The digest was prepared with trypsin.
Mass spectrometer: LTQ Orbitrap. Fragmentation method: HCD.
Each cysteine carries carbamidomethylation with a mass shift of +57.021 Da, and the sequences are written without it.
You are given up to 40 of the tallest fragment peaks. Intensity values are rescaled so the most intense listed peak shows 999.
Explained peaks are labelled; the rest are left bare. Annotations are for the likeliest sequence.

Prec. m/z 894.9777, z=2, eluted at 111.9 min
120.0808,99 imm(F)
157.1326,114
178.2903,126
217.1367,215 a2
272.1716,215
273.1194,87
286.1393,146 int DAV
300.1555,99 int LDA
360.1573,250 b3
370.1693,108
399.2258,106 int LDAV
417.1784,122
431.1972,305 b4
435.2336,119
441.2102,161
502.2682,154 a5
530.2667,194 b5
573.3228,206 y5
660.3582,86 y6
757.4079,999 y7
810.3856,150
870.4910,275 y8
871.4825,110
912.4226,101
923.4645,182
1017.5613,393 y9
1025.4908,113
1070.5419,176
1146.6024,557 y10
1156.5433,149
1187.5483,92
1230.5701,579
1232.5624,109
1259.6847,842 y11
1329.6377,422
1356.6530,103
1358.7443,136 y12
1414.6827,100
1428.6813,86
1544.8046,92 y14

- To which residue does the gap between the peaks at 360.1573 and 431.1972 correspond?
  It works out to 71.0399, which fits alanine (A) (residue mass 71.0371).

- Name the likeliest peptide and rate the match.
  - MLDAVIEFLPSPTEVK (confident, 99%)

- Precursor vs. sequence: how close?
  m/z calculated: 894.9762. Resulting error: +1.6 ppm.

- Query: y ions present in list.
  y5, y6, y7, y8, y9, y10, y11, y12 and y14.

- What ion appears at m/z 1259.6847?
  The ion y11 accounts for m/z 1259.6847: the last 11 residues (IEFLPSPTEVK), charge 1+.

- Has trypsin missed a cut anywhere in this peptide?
  Missed cleavages: none.